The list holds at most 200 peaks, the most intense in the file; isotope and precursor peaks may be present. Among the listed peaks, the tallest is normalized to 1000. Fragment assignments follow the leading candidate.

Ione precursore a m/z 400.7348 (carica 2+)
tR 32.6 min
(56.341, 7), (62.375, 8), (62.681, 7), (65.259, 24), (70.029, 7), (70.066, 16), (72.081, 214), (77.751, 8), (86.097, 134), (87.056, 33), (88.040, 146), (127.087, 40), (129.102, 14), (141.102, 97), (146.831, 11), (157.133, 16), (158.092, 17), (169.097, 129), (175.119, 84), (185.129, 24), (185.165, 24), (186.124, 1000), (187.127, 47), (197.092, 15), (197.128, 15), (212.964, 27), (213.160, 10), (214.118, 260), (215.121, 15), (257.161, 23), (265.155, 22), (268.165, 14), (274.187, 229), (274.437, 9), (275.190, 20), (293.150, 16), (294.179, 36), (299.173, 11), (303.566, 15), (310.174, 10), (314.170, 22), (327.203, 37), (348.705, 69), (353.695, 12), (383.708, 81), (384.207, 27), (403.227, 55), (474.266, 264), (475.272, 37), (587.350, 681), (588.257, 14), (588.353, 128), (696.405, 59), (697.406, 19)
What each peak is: 175.12 = y1+; 274.19 = y2+; 403.23 = y3+; 474.27 = y4+; 587.35 = y5+; 294.18 = y5++; 214.12 = b2+; 327.20 = b3+; 158.09 = y1-NH3+; 257.16 = y2-NH3+; 197.09 = b2-NH3+; 310.17 = b3-NH3+; 87.06 = a1+; 186.12 = a2+; 157.13 = int LA-CO; 185.13 = int LA; 185.17 = int VL-CO; 213.16 = int VL; 314.17 = int LAE; 72.08 = immonium V; 86.10 = immonium L/I; 187.13 = a2+ M+1; 215.12 = b2+ M+1; 275.19 = y2+ M+1; 475.27 = y4+ M+1; 588.35 = y5+ M+1
What it could be:
#1 NVLAEVR (very strong)
Modified residues: none
Calculated monoisotopic mass: 799.4552 Da
Error: -0.2 ppm
Bonds covered: 5 of 6
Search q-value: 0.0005

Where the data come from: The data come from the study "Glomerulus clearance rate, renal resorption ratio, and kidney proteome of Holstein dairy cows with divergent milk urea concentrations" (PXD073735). In terms of species, the sample is from Bos taurus. The sample: strain: German Holstein; material: kidney cortex and medulla; medium: total mixed ration, 15% crude protein. The proteins were cleaved with trypsin. Note that the instrument was Q Exactive HF.